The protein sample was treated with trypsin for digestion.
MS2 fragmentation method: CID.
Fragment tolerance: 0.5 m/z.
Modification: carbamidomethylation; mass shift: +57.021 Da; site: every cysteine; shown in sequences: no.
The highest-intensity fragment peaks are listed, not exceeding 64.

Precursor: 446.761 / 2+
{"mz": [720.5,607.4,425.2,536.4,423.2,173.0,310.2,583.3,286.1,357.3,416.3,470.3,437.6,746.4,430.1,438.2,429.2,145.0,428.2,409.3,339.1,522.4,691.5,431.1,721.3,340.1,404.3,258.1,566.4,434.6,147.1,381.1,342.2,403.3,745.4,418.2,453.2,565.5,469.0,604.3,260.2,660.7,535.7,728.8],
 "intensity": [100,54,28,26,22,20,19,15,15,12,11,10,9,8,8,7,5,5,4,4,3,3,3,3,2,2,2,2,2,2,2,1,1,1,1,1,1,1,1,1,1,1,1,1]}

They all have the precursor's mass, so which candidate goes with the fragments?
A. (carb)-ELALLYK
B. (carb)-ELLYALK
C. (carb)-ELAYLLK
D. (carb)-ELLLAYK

Candidate A: (carb)-ELALLYK.

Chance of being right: 0.90
Annotation:
- y6, 720.5
- y5, 607.4
- y4, 536.4
- y3, 423.2
- b1, 173.0
- y2, 310.2
- b5, 583.3
- b2, 286.1
- b3, 357.3
- b4, 470.3
- prec-H2O^2, 437.6
- b6, 746.4
- a1, 145.0
- b3-H2O, 339.1
- y6 13C, 721.3
- a2, 258.1
- y1, 147.1